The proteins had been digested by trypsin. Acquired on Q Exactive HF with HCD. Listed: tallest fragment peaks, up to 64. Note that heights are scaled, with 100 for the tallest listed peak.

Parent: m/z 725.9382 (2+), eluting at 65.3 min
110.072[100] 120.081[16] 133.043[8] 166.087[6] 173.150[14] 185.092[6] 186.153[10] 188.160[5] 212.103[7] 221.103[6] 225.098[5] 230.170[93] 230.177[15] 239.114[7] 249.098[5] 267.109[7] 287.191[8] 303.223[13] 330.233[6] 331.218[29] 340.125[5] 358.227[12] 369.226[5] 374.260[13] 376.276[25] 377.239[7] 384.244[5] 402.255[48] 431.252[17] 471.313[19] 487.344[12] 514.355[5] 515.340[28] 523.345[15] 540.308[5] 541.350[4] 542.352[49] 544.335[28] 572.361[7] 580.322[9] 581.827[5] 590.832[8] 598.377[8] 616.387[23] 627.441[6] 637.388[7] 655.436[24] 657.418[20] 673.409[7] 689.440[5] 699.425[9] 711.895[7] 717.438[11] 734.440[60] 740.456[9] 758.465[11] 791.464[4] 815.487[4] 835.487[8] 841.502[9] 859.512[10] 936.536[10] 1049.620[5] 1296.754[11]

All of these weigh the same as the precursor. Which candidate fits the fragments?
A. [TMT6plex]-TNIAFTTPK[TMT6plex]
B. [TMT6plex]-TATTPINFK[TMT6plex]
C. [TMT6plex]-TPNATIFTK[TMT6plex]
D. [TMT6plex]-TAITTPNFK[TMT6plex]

D, peptide [TMT6plex]-TAITTPNFK[TMT6plex]. Counting the matched b and y ions gives 2 for A, 6 for B, 2 for C and 12 for D.

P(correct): 99%
Interpreted peaks: 230.170: intact tag | 734.440: y4 | 402.255: b2 | 331.218: b1 | 515.340: b3 | 376.276: y1 | 616.387: b4 | 120.081: imm. F | 523.345: y2 | 303.223: a1 | 374.260: a2 | 487.344: a3 | 717.438: b5 | 936.536: y6 | 699.425: b5-H2O | 835.487: y5 | 598.377: b4-H2O | 637.388: y3 | 1049.620: y7 | 384.244: b2-H2O | 689.440: a5